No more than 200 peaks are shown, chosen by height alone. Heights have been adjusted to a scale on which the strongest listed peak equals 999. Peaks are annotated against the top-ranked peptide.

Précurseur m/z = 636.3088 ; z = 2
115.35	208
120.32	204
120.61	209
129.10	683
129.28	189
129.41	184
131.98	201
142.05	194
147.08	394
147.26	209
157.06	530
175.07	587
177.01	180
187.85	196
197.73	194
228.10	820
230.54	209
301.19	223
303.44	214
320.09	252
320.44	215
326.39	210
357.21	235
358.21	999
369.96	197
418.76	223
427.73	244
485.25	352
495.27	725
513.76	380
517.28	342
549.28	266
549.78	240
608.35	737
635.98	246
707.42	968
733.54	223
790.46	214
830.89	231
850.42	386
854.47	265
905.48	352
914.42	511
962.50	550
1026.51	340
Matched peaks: 301.19 [y3 +GPK], 358.21 [y4 +G], 495.27 [y5 +H], 608.35 [y6 +I], 707.42 [y7 +V], 854.47 [y8 +M(ox)], 427.73 [y8++], 485.25 [y9++ +N(deam)], 1026.51 [y10 +G], 513.76 [y10++], 549.28 [y11++ +A], 175.07 [b2 +SS], 914.42 [b9], 129.10 [y1-H2O], 790.46 [y8-CH4SO], 905.48 [y9-CH4SO], 962.50 [y10-CH4SO], 517.28 [y11-CH4SO++], 157.06 [b2-H2O], 228.10 [b3-H2O], 147.08 [a2], 320.09 [internal GN(deam)M(ox)], 549.78 [y11++ isotope]
First choice: SSAGN(deam)M(ox)VIHGGPK, probability 98%
Mass error: +4.3 ppm; Intensity explained: 70%; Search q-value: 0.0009; Protein match: ESX-3 secretion system protein EccC3 (eccC3, P9WNA9); Location: 820-832; Taxon: Mycobacterium tuberculosis; Residues the ladder does not order: G11-K13

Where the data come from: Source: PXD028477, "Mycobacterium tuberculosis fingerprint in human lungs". Species listed for the study: Homo sapiens and Mycobacterium tuberculosis H37Rv. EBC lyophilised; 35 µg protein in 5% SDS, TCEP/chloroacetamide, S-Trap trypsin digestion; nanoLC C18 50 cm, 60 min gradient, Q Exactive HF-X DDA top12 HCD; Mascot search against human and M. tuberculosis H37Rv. Sample conditions: material: exhaled breath condensate; extract: total protein, trypsin digest. The sample was digested using trypsin. Instrument | Q Exactive HF-X.